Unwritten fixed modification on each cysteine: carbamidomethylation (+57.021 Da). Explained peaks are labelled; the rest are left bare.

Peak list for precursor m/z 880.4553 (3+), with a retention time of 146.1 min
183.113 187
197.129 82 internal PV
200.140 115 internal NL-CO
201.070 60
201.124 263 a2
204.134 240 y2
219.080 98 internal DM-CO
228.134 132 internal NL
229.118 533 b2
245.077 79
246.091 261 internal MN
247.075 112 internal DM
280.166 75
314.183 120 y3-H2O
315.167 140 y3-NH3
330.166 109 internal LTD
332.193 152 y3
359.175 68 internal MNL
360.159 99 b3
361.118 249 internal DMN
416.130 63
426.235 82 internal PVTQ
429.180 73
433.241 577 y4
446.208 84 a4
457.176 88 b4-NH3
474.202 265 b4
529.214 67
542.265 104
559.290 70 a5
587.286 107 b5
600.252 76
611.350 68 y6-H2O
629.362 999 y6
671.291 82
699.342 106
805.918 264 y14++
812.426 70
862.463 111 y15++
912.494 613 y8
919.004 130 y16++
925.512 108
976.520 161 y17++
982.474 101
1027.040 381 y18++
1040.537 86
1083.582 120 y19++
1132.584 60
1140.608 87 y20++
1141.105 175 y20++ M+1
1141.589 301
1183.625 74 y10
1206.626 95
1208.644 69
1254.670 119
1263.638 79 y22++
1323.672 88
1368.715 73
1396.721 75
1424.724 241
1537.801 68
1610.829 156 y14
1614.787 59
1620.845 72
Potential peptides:
1) IDMNLTDLLGELQRDPWPVTQGK, high, 99%
Monoisotopic mass: 2638.3425 Da | Bond coverage: 15 of 22 | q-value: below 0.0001 | Protein match: Protein transport protein SEC23 (sec23a, A0A8P4FZ68) | Residues: 235-257 | Measured neutral mass: 2638.344 Da

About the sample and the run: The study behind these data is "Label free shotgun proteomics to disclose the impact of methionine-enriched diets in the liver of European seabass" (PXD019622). Derived from Dicentrarchus labrax. Recorded for this sample: material: liver; time: 85 days of feeding. The protease used was trypsin. MS instrument: Q Exactive.